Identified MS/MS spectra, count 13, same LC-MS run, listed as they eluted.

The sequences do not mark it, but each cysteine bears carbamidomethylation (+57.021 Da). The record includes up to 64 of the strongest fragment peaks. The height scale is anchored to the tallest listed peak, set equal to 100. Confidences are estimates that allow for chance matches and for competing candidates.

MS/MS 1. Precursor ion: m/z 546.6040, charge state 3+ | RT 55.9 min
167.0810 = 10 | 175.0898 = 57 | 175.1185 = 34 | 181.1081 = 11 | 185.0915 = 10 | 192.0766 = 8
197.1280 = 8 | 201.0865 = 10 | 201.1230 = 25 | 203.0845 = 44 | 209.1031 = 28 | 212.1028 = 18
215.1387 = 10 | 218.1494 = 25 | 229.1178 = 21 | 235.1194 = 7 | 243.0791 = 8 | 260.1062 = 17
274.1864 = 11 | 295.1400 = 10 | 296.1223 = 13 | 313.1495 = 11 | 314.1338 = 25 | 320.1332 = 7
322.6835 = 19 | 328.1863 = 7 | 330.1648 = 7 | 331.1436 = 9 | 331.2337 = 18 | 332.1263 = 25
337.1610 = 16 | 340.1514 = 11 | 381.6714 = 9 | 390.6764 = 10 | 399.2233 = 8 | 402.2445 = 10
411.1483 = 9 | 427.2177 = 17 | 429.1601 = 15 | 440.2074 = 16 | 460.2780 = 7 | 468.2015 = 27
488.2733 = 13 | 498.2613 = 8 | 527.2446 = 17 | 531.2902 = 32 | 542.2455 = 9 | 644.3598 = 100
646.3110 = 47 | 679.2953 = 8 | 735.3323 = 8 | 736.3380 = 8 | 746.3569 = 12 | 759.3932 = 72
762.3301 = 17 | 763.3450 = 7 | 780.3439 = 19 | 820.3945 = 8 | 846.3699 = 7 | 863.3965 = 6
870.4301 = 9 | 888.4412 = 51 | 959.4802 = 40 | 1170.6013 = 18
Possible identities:
* MQAHPNTVDPSEIAK [99%]
Peak annotations: 201.12: y2-NH3, 218.15: y2, 243.08: b2-NH3, 260.11: b2, 295.14: int(PNT-H2O), 296.12: int(PSE-H2O), 313.15: int(PNT), 314.13: int(PSE), 322.68: y6²⁺, 330.16: int(SEI), 331.14: b3, 331.23: y3, 337.16: int(QAH), 340.15: b6²⁺, 381.67: b7-H2O²⁺, 390.68: b7²⁺, 427.22: int(PSEI), 429.16: int(DPSE), 440.21: b8²⁺, 460.28: y4, 468.20: b4, 527.24: int(PNTVD), 644.36: y6, 679.30: b6, 759.39: y7, 762.33: b7-H2O, 780.34: b7, 1170.60: y11
Probably mixed in: MAELDEQVR/2 at m/z 545.76, with 175.12: y1, 203.08: b2, 274.19: y2, 332.13: b3, 402.24: y3, 531.29: y4, 646.31: y5, 888.44: y7, 959.48: y8

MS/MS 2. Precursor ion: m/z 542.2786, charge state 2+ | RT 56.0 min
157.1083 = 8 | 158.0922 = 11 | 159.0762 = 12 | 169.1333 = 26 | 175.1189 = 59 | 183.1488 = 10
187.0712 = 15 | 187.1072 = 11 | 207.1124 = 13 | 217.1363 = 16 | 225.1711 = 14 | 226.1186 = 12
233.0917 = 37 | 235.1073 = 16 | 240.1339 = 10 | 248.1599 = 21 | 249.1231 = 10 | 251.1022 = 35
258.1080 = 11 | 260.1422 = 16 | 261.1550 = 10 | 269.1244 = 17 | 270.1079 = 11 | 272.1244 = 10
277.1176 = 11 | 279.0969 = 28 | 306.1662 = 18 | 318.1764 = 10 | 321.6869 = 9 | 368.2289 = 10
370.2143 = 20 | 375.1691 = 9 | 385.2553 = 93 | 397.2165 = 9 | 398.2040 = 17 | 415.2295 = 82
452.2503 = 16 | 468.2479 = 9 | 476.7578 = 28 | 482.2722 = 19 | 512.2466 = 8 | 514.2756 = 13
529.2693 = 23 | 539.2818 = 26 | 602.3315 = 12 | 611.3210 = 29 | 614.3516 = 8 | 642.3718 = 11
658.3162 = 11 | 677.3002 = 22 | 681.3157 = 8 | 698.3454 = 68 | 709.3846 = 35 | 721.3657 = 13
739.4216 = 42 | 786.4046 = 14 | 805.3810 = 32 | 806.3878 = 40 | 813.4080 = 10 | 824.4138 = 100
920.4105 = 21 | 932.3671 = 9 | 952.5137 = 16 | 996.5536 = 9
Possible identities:
* MKDGLSGFTK [99%]
Peak annotations: 248.16: y2, 260.14: b2, 318.18: y6-NH3²⁺, 375.17: b3, 452.25: y4, 468.25: y9-NH3²⁺, 476.76: y9²⁺, 539.28: y5, 709.38: y7, 824.41: y8, 920.41: b9-NH3, 952.51: y9

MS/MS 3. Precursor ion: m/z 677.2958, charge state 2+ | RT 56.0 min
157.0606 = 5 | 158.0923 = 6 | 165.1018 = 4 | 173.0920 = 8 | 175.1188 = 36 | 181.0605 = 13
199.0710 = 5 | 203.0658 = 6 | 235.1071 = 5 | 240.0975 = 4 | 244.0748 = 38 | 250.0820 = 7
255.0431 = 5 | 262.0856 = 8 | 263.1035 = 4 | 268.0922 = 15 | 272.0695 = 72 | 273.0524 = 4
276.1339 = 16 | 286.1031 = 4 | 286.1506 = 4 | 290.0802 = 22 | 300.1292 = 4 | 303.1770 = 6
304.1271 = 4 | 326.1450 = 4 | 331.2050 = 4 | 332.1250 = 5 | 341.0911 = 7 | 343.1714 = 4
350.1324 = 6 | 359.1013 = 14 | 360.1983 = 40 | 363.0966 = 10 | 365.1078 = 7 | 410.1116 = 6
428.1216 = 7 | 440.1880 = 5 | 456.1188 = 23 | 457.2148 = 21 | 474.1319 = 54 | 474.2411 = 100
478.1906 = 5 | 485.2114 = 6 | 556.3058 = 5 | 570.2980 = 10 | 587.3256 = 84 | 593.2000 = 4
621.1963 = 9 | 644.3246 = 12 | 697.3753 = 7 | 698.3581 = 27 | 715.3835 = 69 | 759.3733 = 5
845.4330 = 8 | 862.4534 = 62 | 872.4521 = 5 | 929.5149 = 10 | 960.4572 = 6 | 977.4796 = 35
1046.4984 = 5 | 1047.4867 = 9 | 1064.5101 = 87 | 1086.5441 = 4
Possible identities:
* ECSDFQINGQR [99%]
Peak annotations: 158.09: y1-NH3, 175.12: y1, 203.07: int(SD), 235.11: int(DF-CO), 262.09: a2, 263.10: int(DF), 272.07: b2-H2O, 276.13: int(FQ), 286.15: y2-NH3, 290.08: b2, 300.13: int(NGQ), 303.18: y2, 332.13: int(SDF-H2O), 343.17: y3-NH3, 350.13: int(SDF), 359.10: b3-H2O, 360.20: y3, 363.10: int(CSD), 457.21: y4-NH3, 474.13: b4-H2O, 474.24: y4, 478.19: int(SDFQ), 570.30: y5-NH3, 587.33: y5, 621.20: b5-H2O, 698.36: y6-NH3, 715.38: y6, 845.43: y7-NH3, 862.45: y7, 960.46: y8-NH3, 977.48: y8, 1046.50: y9-H2O, 1047.49: y9-NH3, 1064.51: y9

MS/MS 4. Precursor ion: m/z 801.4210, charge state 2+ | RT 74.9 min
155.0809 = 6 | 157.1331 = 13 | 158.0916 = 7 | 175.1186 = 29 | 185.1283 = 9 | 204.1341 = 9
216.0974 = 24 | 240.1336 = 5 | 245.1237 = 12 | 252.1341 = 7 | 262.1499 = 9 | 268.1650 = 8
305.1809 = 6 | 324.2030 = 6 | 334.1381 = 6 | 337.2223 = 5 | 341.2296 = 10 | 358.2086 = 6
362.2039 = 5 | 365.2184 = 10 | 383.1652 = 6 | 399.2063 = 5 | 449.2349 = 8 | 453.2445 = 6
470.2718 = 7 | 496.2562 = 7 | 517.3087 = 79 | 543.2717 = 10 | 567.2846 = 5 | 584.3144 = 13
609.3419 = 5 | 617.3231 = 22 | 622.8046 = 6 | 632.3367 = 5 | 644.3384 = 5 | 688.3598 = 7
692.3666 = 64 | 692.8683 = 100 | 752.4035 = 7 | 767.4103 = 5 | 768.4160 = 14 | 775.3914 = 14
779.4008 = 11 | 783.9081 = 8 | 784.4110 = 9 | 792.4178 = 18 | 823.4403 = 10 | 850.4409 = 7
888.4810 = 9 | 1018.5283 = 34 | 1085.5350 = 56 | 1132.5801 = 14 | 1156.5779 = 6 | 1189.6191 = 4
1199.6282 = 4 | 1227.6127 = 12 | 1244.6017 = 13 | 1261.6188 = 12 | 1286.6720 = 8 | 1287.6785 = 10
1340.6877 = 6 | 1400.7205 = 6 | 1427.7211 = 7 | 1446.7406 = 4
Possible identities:
* AIRENPAAFDAALSR [99%]
Peak annotations: 157.13: a2, 158.09: y1-NH3, 175.12: y1, 185.13: b2, 240.13: int(PAA), 245.12: y2-NH3, 262.15: y2, 324.20: b3-NH3, 334.14: int(AFD), 341.23: b3, 358.21: y3-NH3, 453.24: b4-NH3, 470.27: b4, 517.31: y5, 543.27: b10²⁺, 567.28: b5-NH3, 584.31: b5, 622.80: y12-NH3²⁺, 632.34: y6, 752.40: b7, 779.40: y7, 792.42: precursor-H2O²⁺, 823.44: b8, 850.44: y8, 1018.53: y10, 1085.54: b10, 1132.58: y11, 1156.58: b11, 1227.61: b12, 1261.62: y12, 1340.69: b13, 1427.72: b14
Probably mixed in: TNPPGLMISAPASGTGK/2 at m/z 799.91, with 204.13: y2, 216.10: b2, 305.18: y3, 362.20: y4, 449.23: y5, 617.32: y7, 688.36: y8, 775.39: y9, 888.48: y10, 1189.62: y13, 1286.67: y14

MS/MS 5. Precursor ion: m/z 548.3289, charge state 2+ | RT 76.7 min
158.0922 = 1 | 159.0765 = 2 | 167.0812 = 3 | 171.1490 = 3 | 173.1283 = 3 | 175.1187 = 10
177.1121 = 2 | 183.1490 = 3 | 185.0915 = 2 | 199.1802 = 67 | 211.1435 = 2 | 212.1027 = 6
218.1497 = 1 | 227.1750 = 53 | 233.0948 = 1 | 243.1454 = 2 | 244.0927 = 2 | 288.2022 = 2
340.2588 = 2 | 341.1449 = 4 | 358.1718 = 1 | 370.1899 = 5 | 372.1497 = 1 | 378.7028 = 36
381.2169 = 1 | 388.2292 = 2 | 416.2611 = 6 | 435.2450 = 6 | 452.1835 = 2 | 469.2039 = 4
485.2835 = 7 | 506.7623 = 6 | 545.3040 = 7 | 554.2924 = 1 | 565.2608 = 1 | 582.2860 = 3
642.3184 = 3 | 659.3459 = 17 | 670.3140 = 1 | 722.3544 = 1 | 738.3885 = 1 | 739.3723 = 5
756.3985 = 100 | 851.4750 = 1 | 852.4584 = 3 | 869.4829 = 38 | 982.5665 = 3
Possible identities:
* LILPNEQIR [99%]
Peak annotations: 158.09: y1-NH3, 175.12: y1, 183.15: int(LP-CO), 199.18: a2, 211.14: int(LP), 212.10: int(PN), 227.18: b2, 244.09: int(NE), 288.20: y2, 340.26: b3, 341.14: int(PNE), 370.19: y6-NH3²⁺, 372.15: int(NEQ), 378.70: y6²⁺, 416.26: y3, 435.25: y7²⁺, 469.20: int(PNEQ), 545.30: y4, 582.29: int(PNEQI), 642.32: y5-NH3, 659.35: y5, 738.39: y6-H2O, 739.37: y6-NH3, 756.40: y6, 851.48: y7-H2O, 852.46: y7-NH3, 869.48: y7, 982.57: y8

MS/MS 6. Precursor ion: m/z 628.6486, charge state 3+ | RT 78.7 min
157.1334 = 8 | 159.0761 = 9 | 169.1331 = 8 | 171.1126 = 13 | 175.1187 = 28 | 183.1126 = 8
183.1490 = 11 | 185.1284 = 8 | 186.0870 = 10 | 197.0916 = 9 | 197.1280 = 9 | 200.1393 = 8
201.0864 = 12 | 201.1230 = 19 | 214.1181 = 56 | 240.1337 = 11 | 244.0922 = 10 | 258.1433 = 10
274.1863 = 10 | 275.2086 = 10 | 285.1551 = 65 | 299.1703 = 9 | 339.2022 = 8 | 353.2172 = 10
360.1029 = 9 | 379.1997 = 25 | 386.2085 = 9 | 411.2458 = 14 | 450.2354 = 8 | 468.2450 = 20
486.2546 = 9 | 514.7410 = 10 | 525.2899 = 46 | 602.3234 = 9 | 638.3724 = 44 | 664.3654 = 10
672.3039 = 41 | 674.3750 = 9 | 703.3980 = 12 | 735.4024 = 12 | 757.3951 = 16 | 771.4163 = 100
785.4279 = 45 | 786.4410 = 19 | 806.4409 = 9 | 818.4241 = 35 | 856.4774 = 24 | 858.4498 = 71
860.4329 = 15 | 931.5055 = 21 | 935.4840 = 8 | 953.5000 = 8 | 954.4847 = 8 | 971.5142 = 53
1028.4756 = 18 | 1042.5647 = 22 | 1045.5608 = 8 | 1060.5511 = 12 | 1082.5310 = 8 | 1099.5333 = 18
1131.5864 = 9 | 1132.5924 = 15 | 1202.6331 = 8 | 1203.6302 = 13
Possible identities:
* ASDRQNLQDAFLNHVR [90%]
Peak annotations: 159.08: b2, 175.12: y1, 274.19: y2, 411.25: y3, 486.25: y8²⁺, 514.74: b9²⁺, 525.29: y4, 638.37: y5, 672.30: b6, 856.48: y7, 953.50: y8-H2O, 954.48: y8-NH3, 971.51: y8, 1028.48: b9, 1082.53: y9-NH3
Probably mixed in: EVKEPVAAEIDDELAKK/3 at m/z 628.67, with 275.21: y2, 703.40: y6, 818.42: y7, 931.51: y8, 1060.55: y9, 1131.59: y10

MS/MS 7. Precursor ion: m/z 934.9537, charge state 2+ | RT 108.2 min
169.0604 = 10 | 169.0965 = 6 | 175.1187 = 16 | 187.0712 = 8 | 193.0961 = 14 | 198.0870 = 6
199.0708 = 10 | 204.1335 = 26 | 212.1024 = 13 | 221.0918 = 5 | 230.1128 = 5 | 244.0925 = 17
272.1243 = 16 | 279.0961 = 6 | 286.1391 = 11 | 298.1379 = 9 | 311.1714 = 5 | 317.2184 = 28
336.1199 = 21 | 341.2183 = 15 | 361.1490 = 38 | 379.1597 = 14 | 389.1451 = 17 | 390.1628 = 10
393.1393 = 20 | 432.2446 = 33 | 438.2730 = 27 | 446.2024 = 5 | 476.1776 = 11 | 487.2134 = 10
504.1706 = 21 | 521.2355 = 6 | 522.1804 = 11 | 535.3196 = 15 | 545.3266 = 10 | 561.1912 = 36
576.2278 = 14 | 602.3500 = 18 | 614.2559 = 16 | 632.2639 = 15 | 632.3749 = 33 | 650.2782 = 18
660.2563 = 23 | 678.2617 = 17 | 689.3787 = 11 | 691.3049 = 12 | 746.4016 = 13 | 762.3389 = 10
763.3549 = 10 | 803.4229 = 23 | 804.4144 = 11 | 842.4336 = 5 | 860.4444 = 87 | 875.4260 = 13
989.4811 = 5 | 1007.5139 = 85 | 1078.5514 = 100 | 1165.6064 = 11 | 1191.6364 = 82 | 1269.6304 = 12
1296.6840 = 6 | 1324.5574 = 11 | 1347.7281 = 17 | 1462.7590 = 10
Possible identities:
* EGGYDGVIAFGGGSGLDLGK [99%]
Peak annotations: 169.06: b2-H2O, 187.07: b2, 193.10: int(GY-CO), 204.13: y2, 221.09: int(GY), 244.09: b3, 272.12: int(DGV), 279.10: int(YD), 286.14: int(GLD), 317.22: y3, 336.12: int(GYD), 341.22: int(GVIA), 389.15: b4-H2O, 393.14: int(GGYD), 432.24: y4, 504.17: b5-H2O, 522.18: b5, 545.33: y5, 561.19: b6-H2O, 602.35: y6, 660.26: b7-H2O, 689.38: y7, 746.40: y8, 803.42: y9, 804.41: y17-H2O²⁺, 842.43: y10-H2O, 860.44: y10, 1007.51: y11, 1078.55: y12, 1191.64: y13, 1347.73: y15, 1462.76: y16

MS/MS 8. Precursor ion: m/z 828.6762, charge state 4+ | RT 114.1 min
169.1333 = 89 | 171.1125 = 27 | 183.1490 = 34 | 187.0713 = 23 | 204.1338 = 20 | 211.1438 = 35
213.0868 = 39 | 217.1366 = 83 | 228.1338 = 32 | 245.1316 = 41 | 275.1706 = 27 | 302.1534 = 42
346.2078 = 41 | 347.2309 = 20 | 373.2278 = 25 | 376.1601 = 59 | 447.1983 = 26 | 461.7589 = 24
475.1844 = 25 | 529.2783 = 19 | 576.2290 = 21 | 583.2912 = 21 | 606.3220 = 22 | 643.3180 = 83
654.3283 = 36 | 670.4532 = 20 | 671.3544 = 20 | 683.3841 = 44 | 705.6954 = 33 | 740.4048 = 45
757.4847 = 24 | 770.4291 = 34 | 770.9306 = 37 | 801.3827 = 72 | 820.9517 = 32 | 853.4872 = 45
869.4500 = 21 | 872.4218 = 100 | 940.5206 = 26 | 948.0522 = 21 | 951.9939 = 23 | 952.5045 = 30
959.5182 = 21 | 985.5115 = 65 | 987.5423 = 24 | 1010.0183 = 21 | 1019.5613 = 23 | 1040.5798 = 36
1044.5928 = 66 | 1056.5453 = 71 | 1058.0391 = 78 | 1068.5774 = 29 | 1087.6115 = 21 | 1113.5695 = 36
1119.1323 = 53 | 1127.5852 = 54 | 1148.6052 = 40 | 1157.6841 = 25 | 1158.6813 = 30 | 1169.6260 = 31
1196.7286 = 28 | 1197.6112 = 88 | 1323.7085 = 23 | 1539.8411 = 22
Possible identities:
* AGGRDIIGLSAGEPDFDTPQNIKDAATAAIAAGK [90%]
Peak annotations: 204.13: y2, 275.17: y3, 346.21: y4, 461.76: b10-H2O²⁺, 475.18: int(PDFD), 576.23: int(PDFDT), 683.38: b7, 705.70: y21³⁺, 740.40: b8, 770.43: y16²⁺, 770.93: y16²⁺ iso1, 820.95: y17²⁺, 853.49: b9, 869.45: y18-H2O²⁺, 940.52: b10, 951.99: y19²⁺, 952.50: y29³⁺, 959.52: y11, 1040.58: a12, 1058.04: y21²⁺, 1068.58: b12, 1087.61: y12, 1169.63: a13, 1197.61: b13, 1539.84: y16
Probably mixed in: LMGVADQRIEPIIGTESPLLTVK/3 at m/z 827.46, with 245.13: b2, 302.15: b3, 347.23: y3, 670.45: y6, 757.48: y7, 1044.59: y10, 1113.57: b10, 1157.68: y11, 1323.71: b12

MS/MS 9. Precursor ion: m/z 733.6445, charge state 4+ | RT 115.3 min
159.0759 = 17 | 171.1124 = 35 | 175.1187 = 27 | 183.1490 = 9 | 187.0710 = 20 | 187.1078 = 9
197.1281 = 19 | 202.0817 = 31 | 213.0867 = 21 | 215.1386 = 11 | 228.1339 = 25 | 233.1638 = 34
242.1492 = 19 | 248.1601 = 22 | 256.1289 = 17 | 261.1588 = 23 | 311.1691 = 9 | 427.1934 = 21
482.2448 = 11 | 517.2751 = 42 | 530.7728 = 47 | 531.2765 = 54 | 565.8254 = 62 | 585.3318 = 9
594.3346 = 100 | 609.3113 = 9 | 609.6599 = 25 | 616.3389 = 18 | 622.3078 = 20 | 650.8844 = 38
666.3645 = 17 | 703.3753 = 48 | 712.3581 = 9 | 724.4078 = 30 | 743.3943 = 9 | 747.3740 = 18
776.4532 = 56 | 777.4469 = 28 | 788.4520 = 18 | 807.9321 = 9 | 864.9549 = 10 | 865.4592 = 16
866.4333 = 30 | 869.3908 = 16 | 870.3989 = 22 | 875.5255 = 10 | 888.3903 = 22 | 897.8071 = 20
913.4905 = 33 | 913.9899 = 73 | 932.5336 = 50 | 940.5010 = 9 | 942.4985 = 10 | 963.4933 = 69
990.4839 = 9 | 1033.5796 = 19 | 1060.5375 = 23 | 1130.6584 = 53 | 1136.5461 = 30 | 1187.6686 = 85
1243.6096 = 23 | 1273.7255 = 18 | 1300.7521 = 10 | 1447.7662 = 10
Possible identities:
* AGLNDENRPLGSFLFLGPTGVGKTELTK [90%]
Peak annotations: 242.15: b3, 248.16: y2, 256.13: int(GPT), 427.19: b8-NH3²⁺, 565.83: y11²⁺, 585.33: y12-H2O²⁺, 594.33: y12²⁺, 650.88: y13²⁺, 724.41: y14²⁺, 776.45: y7, 870.40: b8, 875.53: y8, 932.53: y9, 1033.58: y10, 1130.66: y11, 1187.67: y12, 1300.75: y13
Probably mixed in: SNFLLHYNFPPYSVGEVGR/3 at m/z 732.70, with 175.12: y1, 202.08: b2, 517.28: y5, 616.34: y6, 703.38: y7, 866.43: y8, 963.49: y9, 1060.54: y10, 1136.55: b9

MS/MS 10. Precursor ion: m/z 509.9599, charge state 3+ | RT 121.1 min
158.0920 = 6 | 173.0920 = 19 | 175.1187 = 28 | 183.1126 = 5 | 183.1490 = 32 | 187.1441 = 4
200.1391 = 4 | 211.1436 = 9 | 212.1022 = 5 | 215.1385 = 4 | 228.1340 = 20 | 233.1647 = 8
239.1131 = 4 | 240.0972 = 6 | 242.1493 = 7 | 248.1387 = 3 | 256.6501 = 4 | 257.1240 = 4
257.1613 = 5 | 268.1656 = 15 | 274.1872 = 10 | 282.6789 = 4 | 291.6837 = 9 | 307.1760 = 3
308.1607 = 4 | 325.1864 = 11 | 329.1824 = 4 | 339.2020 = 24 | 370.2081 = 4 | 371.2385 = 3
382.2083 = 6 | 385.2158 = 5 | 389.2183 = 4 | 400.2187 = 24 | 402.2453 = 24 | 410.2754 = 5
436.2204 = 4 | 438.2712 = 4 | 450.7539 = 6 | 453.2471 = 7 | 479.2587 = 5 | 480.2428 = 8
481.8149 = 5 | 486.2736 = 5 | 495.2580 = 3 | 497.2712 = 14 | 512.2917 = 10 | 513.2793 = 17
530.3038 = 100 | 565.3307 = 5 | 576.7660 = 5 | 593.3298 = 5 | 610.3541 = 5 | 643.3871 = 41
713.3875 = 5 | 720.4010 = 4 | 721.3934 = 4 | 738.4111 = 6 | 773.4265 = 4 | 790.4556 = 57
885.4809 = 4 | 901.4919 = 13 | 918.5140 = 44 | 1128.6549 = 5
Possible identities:
* ATINPIQFIQQVR [99%]
Peak annotations: 158.09: y1-NH3, 173.09: b2, 175.12: y1, 183.15: int(PI-CO), 187.14: int(TI-CO), 200.14: int(IN-CO), 211.14: int(PI), 212.10: int(NP), 215.14: int(TI), 228.13: int(IN), 242.15: int(IQ), 257.12: int(QQ), 257.16: y2-NH3, 268.17: b3-H2O, 274.19: y2, 325.19: int(INP), 329.18: int(TIN), 339.20: int(PIQ), 370.21: int(IQQ), 382.21: b4-H2O, 385.22: y3-NH3, 389.22: int(IQF), 400.22: b4, 402.25: y3, 438.27: int(INPI), 453.25: int(NPIQ), 479.26: b5-H2O, 480.24: b5-NH3, 486.27: int(PIQF), 497.27: b5, 512.29: y4-H2O, 513.28: y4-NH3, 530.30: y4, 593.33: b6-NH3, 610.35: b6, 643.39: y5, 720.40: b7-H2O, 721.39: b7-NH3, 738.41: b7, 773.43: y6-NH3, 790.46: y6, 885.48: b8, 901.49: y7-NH3, 918.51: y7, 1128.65: y9

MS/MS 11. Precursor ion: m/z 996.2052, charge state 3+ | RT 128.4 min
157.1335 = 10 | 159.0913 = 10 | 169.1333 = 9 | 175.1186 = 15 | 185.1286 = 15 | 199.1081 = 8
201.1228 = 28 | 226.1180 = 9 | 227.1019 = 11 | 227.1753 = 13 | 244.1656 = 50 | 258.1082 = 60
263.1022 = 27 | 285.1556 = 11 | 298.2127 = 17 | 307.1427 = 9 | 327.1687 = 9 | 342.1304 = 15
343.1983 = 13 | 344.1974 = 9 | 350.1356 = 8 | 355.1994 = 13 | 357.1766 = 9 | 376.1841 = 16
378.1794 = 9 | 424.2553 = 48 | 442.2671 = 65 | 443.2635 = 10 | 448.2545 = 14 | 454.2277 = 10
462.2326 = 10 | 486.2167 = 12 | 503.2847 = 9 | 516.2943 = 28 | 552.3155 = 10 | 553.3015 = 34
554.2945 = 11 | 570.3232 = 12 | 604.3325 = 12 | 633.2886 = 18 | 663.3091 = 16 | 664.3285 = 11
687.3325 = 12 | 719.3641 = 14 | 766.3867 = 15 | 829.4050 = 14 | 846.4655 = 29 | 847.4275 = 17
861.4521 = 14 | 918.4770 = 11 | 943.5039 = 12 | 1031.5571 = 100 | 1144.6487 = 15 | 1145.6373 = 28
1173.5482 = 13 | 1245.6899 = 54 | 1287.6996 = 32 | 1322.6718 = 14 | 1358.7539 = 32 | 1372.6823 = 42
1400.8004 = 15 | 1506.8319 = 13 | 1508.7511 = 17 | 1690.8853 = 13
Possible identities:
* AILLTTPHNPTGAILTPEDIAAIGDLACK [90%]
Peak annotations: 157.13: a2, 185.13: b2, 298.21: b3, 307.14: y2, 327.17: int(PTGA), 342.13: int(PED), 343.20: int(TGAI), 357.18: int(AIGD), 378.18: y3, 424.26: b8²⁺, 663.31: y6, 847.43: y8, 918.48: y9, 1031.56: y10, 1287.70: b13, 1372.68: y13, 1400.80: b14
Probably mixed in: AADIDFLTIGQYLQPTPK/2 at m/z 996.03, with 244.17: y2, 258.11: b3, 442.27: y4, 486.22: b5, 570.32: y5, 633.29: b6, 1245.69: y11

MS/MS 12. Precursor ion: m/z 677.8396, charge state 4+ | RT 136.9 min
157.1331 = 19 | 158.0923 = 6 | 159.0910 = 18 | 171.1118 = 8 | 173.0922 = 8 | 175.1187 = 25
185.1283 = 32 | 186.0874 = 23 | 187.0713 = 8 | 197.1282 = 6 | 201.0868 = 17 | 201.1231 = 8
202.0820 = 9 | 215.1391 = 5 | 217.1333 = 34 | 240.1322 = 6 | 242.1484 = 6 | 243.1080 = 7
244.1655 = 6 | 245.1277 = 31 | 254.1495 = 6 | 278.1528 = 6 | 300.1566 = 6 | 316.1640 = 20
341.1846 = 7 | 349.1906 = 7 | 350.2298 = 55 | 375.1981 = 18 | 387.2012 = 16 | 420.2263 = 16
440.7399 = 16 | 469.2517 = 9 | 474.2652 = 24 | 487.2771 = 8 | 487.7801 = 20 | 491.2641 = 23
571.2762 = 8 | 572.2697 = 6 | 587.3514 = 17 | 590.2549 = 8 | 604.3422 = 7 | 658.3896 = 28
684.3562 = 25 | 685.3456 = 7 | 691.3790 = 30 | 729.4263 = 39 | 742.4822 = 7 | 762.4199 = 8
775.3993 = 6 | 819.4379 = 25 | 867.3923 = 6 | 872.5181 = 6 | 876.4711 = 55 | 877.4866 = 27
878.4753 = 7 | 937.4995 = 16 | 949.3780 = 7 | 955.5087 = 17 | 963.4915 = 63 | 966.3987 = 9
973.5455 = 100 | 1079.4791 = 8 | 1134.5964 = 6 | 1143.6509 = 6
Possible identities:
* NAGFEAFDNIAGGETAGIPFAALVAER [99%]
Peak annotations: 158.09: a2, 175.12: y1, 186.09: b2, 242.15: int(IAG), 243.11: b3, 300.16: int(VAE), 316.16: int(PFA), 375.20: y3, 387.20: int(PFAA), 474.27: y4, 487.28: y9²⁺, 587.35: y5, 590.25: b6, 658.39: y6, 729.43: y7, 966.40: b9, 973.55: y9, 1079.48: b10, 1143.65: y11
Probably mixed in: LAAEEGILTGISGGASLAAAMK/3 at m/z 677.70, with 185.13: b2, 278.15: y2, 349.19: y3, 420.23: y4, 491.26: y5, 571.28: b6, 684.36: b7, 691.38: y7, 762.42: y8, 819.44: y9, 955.51: b10, 963.49: y11

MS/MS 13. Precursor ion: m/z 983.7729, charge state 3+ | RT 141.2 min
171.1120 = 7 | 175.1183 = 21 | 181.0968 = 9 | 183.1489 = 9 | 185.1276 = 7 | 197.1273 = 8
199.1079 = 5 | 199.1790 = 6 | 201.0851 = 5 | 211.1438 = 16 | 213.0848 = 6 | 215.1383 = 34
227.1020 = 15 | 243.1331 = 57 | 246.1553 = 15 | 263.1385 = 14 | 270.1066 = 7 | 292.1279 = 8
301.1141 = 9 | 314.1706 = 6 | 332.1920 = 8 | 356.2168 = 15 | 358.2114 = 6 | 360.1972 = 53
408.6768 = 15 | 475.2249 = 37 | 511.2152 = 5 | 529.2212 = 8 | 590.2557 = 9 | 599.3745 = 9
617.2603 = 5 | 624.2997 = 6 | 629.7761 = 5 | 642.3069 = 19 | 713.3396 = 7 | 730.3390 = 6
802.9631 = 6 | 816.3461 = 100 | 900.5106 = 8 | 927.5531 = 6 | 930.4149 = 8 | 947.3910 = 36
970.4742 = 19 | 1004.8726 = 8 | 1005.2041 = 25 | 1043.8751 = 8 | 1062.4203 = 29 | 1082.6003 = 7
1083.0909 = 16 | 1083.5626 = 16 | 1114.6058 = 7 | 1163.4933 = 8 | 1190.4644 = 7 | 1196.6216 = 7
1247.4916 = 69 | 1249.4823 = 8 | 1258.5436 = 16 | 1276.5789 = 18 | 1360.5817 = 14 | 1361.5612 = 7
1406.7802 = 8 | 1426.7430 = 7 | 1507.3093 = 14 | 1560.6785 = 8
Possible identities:
* ASETGTIADMDALIEALGQDMPEDDGQR [90%]
Peak annotations: 171.11: int(LG), 175.12: y1, 185.13: int(IA), 197.13: int(TI-H2O), 199.11: int(PE-CO), 201.09: int(EA), 215.14: int(TI), 227.10: int(PE), 243.13: int(IE), 270.11: b3-H2O, 301.11: int(GQD), 314.17: int(IEA), 356.22: int(LIE), 360.20: y3, 408.68: y7²⁺, 475.22: y4, 529.22: b6-H2O, 590.26: y5, 642.31: b7-H2O, 713.34: b8-H2O, 816.35: y7, 947.39: y8, 1062.42: y9, 1163.49: b12, 1190.46: y10, 1247.49: y11, 1258.54: b13-H2O, 1276.58: b13, 1360.58: y12, 1560.68: y14

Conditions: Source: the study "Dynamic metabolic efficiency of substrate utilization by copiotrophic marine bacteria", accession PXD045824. Organisms in this study: Alteromonas macleodii and Ruegeria pomeroyi DSS-3. Sample conditions: strain: DSS-3; material: cells; medium: acetate. Protein digestion was performed with trypsin. The instrument was Orbitrap Fusion.